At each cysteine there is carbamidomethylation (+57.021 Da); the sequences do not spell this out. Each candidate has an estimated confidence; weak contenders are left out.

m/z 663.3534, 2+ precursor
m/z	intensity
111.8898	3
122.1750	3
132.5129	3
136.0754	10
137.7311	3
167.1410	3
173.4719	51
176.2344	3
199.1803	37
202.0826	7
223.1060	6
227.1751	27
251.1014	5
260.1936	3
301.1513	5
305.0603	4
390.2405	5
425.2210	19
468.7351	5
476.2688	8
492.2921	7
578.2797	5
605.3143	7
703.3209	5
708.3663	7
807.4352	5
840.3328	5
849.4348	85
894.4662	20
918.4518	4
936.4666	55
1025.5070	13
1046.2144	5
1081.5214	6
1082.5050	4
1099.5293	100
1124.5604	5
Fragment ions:
260.1936: y2
476.2688: y4
605.3143: y5
849.4348: y7
425.2210: y7^2
936.4666: y8
468.7351: y8^2
1099.5293: y9
227.1751: b2
390.2405: b3
918.4518: y8-H2O
1081.5214: y9-H2O
1082.5050: y9-NH3
199.1803: a2
223.1060: internal YS-CO
251.1014: internal YS
136.0754: imm. Y
Candidate: LLYSPFESELK
Estimated confidence: 0.99
Modified residues: none
Precursor mass error: +0.6 ppm
Explained intensity: 71%
Bond coverage: 6 of 10
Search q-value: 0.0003
Source protein: Pyruvate carboxylase (pyr1, B6JVP9)
Residues: 848-858
Organism: Schizosaccharomyces japonicus
Measured neutral mass: 1324.692 Da
Order taken from the database: P5-F6, S8-E9, L10-K11

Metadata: The specimen is from Schizosaccharomyces japonicus. The sample: material: vegetative cells; genotype: Pab2-TurboID fusion; treatment: bait: Pab2-TurboID proximity labeling; extract: streptavidin enrichment of biotinylated proteins. Proteins were subjected to digestion with trypsin. These are HCD spectra acquired on Orbitrap Fusion.